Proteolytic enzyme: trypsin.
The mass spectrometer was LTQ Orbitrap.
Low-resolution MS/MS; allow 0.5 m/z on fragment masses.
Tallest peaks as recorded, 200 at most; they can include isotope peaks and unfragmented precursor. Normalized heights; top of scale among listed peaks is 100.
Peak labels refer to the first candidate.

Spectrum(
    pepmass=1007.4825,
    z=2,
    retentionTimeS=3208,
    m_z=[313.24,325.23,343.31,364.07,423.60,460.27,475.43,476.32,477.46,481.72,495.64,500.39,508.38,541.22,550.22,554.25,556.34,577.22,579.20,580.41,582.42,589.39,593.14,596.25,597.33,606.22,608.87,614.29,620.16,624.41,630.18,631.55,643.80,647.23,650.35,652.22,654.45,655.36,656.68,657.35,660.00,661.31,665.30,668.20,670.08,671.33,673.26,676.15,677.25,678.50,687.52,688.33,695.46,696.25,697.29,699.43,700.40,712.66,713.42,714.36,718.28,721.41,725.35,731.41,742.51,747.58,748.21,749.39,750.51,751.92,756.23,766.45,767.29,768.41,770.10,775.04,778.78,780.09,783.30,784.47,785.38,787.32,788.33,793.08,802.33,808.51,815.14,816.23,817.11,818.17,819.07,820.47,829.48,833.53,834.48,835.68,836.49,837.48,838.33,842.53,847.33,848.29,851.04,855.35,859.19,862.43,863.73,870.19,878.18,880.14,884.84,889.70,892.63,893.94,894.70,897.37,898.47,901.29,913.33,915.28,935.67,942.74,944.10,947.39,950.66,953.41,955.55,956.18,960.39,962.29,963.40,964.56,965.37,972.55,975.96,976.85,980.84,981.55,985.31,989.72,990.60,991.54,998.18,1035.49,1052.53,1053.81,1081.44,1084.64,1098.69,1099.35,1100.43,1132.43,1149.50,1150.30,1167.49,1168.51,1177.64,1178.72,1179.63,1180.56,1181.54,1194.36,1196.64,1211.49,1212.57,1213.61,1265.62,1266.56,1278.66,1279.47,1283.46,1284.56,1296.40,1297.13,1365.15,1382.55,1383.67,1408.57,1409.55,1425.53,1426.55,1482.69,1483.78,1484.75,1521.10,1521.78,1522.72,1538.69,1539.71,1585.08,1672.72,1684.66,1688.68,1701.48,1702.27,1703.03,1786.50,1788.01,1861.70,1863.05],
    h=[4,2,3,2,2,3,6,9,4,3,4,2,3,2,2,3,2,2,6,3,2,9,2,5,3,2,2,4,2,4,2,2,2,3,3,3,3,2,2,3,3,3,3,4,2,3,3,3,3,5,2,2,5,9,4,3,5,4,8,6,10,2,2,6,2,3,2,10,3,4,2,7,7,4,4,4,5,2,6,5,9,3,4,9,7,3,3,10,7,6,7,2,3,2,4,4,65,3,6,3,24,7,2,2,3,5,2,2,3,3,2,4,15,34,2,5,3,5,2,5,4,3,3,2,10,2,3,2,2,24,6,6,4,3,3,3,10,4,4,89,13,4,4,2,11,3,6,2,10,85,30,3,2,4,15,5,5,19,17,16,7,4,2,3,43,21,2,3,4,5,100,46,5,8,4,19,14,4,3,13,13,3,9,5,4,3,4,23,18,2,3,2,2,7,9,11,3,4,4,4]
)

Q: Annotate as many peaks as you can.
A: 476.32 y3 +YC(cam)K(+6), 589.39 y4 +I, 718.28 y5 +E, 847.33 y6 +E, 962.29 y7 +D, 1099.35 y8 +H, 1212.57 y9 +I, 1283.46 y10 +A, 1382.55 y11 +V, 1483.78 y12 +T, 793.08 y13++ +T, 836.49 y14++ +S, 893.94 y15++ +D, 950.66 y16++ +L, 802.33 b8, 1052.53 b10 +IH, 1167.49 b11 +D, 1425.53 b13 +EE, 1538.69 b14 +I, 1861.70 b16 +YC(cam), 614.29 b6-H2O, 897.37 b9-H2O, 1035.49 b10-NH3, 1149.50 b11-H2O, 1279.47 b12-NH3, 1408.57 b13-NH3, 1684.66 b15-NH3, 713.42 b13++ or b7-H2O, 477.46 y3 M+1, 848.29 y6 M+1, 898.47 b9-H2O M+1, 963.40 y7 M+1, 1100.43 y8 M+1, 1168.51 b11 M+1, 1213.61 y9 M+1, 1284.56 y10 M+1, 1383.67 y11 M+1, 1409.55 b13-NH3 M+1, 1426.55 b13 M+1, 1484.75 y12 M+1, 1539.71 b14 M+1

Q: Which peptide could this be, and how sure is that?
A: NLDSTTVAIHDEEIYC(cam)K(+6), almost certain

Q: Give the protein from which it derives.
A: Cysteine and glycine-rich protein 2 (Csrp2, P97314), residues 43 to 59; it is shared, with other genes numbering 1.

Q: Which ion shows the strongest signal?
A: The peak at m/z 1283.46 belongs to y10, i.e. the last 10 residues (AIHDEEIYCK), charge 1+.